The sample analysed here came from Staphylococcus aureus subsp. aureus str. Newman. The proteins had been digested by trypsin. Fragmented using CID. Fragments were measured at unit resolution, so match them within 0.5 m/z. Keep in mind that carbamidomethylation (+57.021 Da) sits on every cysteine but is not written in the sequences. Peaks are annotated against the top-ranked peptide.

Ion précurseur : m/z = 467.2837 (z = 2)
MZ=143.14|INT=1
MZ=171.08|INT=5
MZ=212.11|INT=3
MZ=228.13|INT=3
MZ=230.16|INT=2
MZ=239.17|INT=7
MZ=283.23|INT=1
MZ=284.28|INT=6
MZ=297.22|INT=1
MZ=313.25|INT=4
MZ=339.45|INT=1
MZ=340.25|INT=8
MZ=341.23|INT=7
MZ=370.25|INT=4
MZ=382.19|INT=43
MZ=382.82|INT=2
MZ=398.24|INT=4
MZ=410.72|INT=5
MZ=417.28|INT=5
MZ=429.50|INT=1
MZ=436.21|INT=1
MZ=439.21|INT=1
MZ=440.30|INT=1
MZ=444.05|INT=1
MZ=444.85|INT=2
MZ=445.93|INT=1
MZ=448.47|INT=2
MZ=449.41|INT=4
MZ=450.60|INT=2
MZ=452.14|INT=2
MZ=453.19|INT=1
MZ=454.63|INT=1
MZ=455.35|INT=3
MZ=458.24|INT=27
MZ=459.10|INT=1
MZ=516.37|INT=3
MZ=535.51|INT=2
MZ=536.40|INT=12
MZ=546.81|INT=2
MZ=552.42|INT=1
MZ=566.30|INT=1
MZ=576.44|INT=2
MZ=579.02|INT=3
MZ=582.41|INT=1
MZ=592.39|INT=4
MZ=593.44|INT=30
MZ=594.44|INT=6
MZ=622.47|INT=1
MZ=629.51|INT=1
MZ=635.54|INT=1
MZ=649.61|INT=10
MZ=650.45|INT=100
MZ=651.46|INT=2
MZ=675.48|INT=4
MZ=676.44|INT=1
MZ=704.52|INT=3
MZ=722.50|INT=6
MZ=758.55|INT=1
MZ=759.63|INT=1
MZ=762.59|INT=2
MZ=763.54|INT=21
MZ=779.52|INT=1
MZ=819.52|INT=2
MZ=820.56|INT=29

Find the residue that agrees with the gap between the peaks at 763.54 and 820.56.
It works out to 57.02, which fits glycine (G) (residue mass 57.02).

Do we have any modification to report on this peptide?
Yes, namely a heavy SILAC label on K11.

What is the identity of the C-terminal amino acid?
It is lysine (K).

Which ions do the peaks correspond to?
650.45 = y8+; 382.19 = y9++; 593.44 = y7+; 820.56 = y10+; 458.24 = precursor-H2O++; 763.54 = y9+; 536.40 = y6+; 340.25 = y4+; 284.28 = b3+; 722.50 = b9+; 594.44 = b7+; 171.08 = b2+; 410.72 = y10++; 313.25 = a4+; 398.24 = b5+; 212.11 = y2+; 704.52 = b9-H2O+

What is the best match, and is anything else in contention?
IGIGGPVGAGK(+8) 0.99

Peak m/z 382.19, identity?
Ion: y9++. m/z: 382.19. Corresponds to the last 9 residues (IGGPVGAGK), charge 2+.

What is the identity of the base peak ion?
The signal at m/z 650.45 corresponds to y8+, namely the last 8 residues (GGPVGAGK), charge 1+.